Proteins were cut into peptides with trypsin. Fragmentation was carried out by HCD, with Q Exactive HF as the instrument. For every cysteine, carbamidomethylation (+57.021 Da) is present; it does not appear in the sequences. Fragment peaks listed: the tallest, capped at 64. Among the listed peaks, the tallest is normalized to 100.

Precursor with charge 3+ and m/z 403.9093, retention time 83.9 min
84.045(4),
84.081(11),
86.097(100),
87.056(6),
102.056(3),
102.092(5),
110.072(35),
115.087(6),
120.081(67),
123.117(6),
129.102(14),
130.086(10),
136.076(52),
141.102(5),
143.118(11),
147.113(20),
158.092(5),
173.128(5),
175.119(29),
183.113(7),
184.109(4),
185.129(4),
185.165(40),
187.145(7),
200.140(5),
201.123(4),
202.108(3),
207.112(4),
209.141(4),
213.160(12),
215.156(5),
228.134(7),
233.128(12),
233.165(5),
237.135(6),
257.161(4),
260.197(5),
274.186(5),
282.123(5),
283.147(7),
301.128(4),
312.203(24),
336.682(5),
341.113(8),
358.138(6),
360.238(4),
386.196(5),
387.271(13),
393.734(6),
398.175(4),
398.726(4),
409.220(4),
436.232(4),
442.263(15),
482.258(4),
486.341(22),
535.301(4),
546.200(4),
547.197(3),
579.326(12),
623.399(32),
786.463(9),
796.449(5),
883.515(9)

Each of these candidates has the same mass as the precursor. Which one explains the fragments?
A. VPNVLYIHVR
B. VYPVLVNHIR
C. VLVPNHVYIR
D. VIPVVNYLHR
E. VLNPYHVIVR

The answer is E, VLNPYHVIVR.

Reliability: 0.99
Peak identities: y1 at 175.119; y2 at 274.186; y3 at 387.271; y4 at 486.341; y5 at 623.399; y5++ at 312.203; y6 at 786.463; y6++ at 393.734; y7 at 883.515; y7++ at 442.263; b2 at 213.160; y1-NH3 at 158.092; y2-NH3 at 257.161; a2 at 185.165; internal LN-CO at 200.140; internal HV-CO at 209.141; internal LN at 228.134; internal HV at 237.135; internal YH at 301.128; immonium L/I at 86.097; immonium N at 87.056; immonium H at 110.072; immonium Y at 136.076